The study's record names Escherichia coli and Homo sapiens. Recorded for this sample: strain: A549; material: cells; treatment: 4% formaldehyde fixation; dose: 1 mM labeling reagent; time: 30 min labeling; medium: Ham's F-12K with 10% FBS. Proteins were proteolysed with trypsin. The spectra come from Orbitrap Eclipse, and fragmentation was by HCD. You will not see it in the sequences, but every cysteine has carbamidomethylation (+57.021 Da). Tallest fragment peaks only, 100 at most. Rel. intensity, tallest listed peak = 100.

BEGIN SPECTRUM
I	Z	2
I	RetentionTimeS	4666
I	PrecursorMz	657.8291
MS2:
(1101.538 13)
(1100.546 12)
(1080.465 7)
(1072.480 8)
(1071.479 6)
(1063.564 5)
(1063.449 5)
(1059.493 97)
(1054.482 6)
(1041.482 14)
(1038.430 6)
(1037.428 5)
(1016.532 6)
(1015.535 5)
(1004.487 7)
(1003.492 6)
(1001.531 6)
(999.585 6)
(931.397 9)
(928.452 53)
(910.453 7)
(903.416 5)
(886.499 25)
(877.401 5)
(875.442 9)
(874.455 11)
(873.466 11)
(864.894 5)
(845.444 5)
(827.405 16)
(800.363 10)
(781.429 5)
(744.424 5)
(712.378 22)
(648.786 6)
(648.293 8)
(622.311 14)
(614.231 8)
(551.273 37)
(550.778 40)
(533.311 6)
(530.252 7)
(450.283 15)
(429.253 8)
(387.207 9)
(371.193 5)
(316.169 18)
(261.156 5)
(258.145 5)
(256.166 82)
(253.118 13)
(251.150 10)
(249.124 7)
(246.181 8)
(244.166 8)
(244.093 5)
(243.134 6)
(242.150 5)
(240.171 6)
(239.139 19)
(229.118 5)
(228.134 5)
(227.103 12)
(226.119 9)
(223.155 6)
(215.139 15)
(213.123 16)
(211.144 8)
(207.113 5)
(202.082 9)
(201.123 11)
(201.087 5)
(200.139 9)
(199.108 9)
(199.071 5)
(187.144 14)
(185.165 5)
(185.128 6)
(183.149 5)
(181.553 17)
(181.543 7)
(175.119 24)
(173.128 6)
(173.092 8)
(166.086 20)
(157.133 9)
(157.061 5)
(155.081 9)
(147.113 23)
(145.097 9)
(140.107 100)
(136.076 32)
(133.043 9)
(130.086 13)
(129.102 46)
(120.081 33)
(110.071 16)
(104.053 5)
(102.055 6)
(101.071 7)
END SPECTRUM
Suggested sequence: AK(+56.03)MTDFDRFK - 0.90
Mods: propionylation on K2
Molecular formula: C59H91N15O17S
Calculated monoisotopic mass: 1313.6438 Da
Precursor error: -0.1 ppm
Intensity explained: 35%
Protein: Large ribosomal subunit protein eL14 (RPL14, P50914)
Organism: Homo sapiens
Precursor neutral mass: 1313.644 Da
Annotated peaks:
* 104.053 = Imm-M
* 120.081 = Imm-F
* 129.102 = y1-H2O
* 130.086 = y1-NH3
* 147.113 = y1
* 239.139 = b2-NH3
* 256.166 = b2
* 387.207 = b3
* 450.283 = y3
* 530.252 = y8++
* 622.311 = y9++
* 712.378 = y5
* 827.405 = y6
* 928.452 = y7
* 1041.482 = y8-H2O
* 1059.493 = y8